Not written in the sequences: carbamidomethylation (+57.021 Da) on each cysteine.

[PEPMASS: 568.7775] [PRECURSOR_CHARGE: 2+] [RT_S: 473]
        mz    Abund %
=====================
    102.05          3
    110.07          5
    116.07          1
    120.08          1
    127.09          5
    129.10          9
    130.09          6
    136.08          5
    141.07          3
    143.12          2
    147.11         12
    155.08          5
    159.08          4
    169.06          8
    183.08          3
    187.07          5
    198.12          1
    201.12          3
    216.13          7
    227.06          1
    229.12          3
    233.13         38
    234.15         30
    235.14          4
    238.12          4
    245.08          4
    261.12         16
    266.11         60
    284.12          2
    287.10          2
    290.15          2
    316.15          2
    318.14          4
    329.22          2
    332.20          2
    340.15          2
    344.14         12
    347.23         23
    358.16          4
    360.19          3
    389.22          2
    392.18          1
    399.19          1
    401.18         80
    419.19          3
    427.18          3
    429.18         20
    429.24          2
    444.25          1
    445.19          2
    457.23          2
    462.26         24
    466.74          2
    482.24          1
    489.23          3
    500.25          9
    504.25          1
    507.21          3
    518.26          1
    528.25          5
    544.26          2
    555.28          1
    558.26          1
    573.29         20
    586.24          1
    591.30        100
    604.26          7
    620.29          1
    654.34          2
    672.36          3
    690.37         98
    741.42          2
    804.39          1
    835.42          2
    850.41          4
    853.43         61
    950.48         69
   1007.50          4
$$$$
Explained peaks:
591.30,y5
690.37,y6
950.48,y8
853.43,y7
266.11,b3-H2O
233.13,internal PY-CO
234.15,y2
462.26,y4
347.23,y3
429.18,b4-H2O
573.29,y5-H2O
261.12,internal PY
344.14,internal VED
147.11,y1
129.10,y1-H2O
169.06,b2-H2O
216.13,y2-H2O
604.26,internal PYVED
130.09,y1-NH3
136.08,imm Y
127.09,internal GP-CO
155.08,internal GP
187.07,b2
528.25,b5-H2O
245.08,internal ED
159.08,a2
318.14,internal GPY
1007.50,y9
358.16,internal EDL
229.12,internal VE
102.05,a1
201.12,internal LS
507.21,internal YVED
489.23,internal PYVE
360.19,internal PYV
672.36,y6-H2O
835.42,y7-H2O
457.23,internal VEDL
284.12,b3
466.74,y8-H2O++
445.19,internal EDLS
340.15,internal EDL-H2O
329.22,y3-H2O
316.15,internal DLS
504.25,y9++
392.18,internal YVE
444.25,y4-H2O
227.06,internal ED-H2O
Top candidate: EGPYVEDLSK
Confidence: secure
Modified residues: none; Formula: C50H77N11O19; Calculated mass: 1135.5397 Da; Error: +0.6 ppm; Explained intensity: 83%; Backbone bonds with an ion: 9 of 9; Precursor neutral mass: 1135.540 Da; Residues whose order the peaks leave open: none

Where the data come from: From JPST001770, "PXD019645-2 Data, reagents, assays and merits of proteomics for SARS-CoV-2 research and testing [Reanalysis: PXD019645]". Proteins were digested with trypsin. Note that the instrument was Orbitrap Fusion Lumos.